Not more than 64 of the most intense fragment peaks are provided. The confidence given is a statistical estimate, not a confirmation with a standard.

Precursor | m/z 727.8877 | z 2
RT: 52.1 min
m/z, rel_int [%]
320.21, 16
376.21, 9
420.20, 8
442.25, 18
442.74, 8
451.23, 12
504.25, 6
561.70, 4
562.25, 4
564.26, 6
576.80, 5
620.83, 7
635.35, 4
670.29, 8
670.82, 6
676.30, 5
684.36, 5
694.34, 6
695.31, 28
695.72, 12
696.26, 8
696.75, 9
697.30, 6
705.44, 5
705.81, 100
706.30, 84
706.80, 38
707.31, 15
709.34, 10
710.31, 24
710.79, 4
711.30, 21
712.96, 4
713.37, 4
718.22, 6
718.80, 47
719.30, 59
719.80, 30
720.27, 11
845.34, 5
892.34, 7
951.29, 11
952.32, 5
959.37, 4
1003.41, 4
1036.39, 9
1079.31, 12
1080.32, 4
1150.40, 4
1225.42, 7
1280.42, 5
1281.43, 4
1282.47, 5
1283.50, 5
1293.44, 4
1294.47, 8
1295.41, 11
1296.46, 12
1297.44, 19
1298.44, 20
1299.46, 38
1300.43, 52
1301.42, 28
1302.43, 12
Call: (+304.21)-AQGGNLNYSAR - fairly confident
Modifications: a TMTpro tag on the N-terminus
Calculated mass: 1453.7598 Da
Mass error: +0.7 ppm
Bonds covered: 4 of 10
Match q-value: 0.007
Residues the ladder does not order: G3-L6, Y8-R11
Peak assignments: 719.30 = p-H2O++; 1079.31 = y10; 951.29 = y9; 376.21 = b1; 504.25 = b2; 952.32 = y9 isotope; 705.44 = y6-H2O; 845.34 = b6; 959.37 = b7; 1080.32 = y10 isotope

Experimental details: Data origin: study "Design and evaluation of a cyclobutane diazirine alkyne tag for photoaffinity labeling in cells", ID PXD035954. The sample derives from Homo sapiens. Peptides were generated by digestion with trypsin. The spectra come from Orbitrap Fusion Lumos, and fragmentation was by CID. Fragment m/z values are accurate only to about 0.5.